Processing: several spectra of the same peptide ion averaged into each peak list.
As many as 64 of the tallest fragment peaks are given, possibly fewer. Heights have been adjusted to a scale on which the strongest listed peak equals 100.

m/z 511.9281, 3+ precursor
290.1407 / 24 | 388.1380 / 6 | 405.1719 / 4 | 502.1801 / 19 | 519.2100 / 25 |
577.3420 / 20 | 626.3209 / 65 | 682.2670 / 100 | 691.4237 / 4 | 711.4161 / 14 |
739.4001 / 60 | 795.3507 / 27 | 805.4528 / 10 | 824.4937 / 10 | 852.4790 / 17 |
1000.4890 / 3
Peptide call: HIIFDILYNN[Deamidated]DR
P(correct): 0.98
Mods: deamidation on N10 | Elemental formula: C70H104N18O21 | Theoretical neutral mass: 1532.7623 Da | Backbone bonds with an ion: 6 of 11 | Residues the ladder does not order: H1-D5, D11-R12
Matched peaks: y_2 = 290.1407; y_3 = 405.1719; y_4 = 519.2100; y_5 = 682.2670; y_6 = 795.3507; b_5 = 626.3209; b_6 = 739.4001; b_7 = 852.4790; y_3-NH3 = 388.1380; y_4-NH3 = 502.1801; a_6 = 711.4161; a_7 = 824.4937

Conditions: The sample comes from Zea mays. Fragmentation: CID.